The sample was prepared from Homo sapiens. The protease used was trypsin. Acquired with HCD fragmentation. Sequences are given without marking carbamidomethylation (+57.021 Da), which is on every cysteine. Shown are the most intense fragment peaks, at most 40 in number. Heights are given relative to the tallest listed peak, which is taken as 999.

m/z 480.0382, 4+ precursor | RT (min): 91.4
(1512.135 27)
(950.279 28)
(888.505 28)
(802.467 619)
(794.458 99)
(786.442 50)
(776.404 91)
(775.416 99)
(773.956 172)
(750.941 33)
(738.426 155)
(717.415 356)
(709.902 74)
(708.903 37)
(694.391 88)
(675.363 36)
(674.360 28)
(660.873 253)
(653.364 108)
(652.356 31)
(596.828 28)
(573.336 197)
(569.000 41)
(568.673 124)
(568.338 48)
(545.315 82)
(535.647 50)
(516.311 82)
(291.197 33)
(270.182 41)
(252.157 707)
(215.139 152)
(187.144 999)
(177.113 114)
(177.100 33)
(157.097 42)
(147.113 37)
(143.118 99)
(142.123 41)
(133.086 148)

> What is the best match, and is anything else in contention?
  TIVGLLYRLLTENQRK: 0.99

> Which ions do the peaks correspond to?
* 147.113 = y1
* 157.097 = internal-VG
* 187.144 = a2
* 215.139 = b2
* 270.182 = internal-IVG
* 516.311 = y12^3+
* 545.315 = y4
* 568.338 = y14^3+
* 652.356 = y10-NH3^2+
* 660.873 = y10^2+
* 674.360 = y5
* 708.903 = y11-NH3^2+
* 717.415 = y11^2+
* 773.956 = y12^2+
* 775.416 = y6
* 802.467 = y13^2+

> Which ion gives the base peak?
At m/z 187.144: a2, corresponding to the first 2 residues (TI), charge 1+, minus CO.

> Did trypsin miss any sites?
Missed cleavage count: 2; located after R8 and R15.

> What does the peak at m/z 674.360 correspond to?
Identity of m/z 674.360: y5 - the last 5 residues (ENQRK), charge 1+.

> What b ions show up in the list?
b2.